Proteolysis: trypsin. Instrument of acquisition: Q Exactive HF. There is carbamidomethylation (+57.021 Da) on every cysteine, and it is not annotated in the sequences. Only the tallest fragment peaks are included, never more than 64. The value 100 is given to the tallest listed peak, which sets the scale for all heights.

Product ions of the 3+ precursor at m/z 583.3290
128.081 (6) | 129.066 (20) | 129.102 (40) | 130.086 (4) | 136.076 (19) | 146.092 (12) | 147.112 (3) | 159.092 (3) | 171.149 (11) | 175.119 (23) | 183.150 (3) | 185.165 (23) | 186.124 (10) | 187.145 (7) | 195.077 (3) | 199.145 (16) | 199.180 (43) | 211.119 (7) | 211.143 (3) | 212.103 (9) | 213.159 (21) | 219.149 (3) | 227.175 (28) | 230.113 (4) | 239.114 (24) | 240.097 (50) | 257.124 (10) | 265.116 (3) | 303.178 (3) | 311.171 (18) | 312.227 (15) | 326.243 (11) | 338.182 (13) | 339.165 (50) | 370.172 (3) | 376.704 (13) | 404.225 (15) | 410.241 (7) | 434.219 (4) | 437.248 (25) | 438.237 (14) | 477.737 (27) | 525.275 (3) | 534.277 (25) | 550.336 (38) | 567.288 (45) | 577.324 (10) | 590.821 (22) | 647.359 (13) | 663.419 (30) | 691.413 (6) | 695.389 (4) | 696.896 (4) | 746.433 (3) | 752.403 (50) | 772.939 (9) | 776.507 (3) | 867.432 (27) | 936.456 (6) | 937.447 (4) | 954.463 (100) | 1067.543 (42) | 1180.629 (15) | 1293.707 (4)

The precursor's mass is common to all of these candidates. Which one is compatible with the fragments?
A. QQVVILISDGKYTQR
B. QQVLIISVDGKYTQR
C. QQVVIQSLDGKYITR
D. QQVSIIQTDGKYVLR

A (QQVVILISDGKYTQR).

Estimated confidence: 99%
Annotated peaks:
- y1, 175.119
- y2, 303.178
- y3, 404.225
- y4, 567.288
- y5, 695.389
- y6, 752.403
- y6++, 376.704
- y7, 867.432
- y7++, 434.219
- y8, 954.463
- y8++, 477.737
- y9, 1067.543
- y9++, 534.277
- y10, 1180.629
- y10++, 590.821
- y11, 1293.707
- y11++, 647.359
- y12++, 696.896
- y13++, 746.433
- b2, 257.124
- y8-H2O, 936.456
- y8-NH3, 937.447
- y9-H2O++, 525.275
- b2-H2O, 239.114
- b2-NH3, 240.097
- b3-H2O, 338.182
- b3-NH3, 339.165
- b4-H2O, 437.248
- b4-NH3, 438.237
- b5-H2O, 550.336
- b6-H2O, 663.419
- b7-H2O, 776.507
- parent-H2O+++, 577.324
- internal VV-CO, 171.149
- internal VI-CO, 185.165
- internal GK, 186.124
- internal VV, 199.145
- internal IL-CO, 199.180
- internal TQ-H2O, 212.103
- internal VI, 213.159
- internal IL, 227.175
- internal TQ, 230.113
- internal YT, 265.116
- internal VVI, 312.227
- internal VIL, 326.243
- Imm-Y, 136.076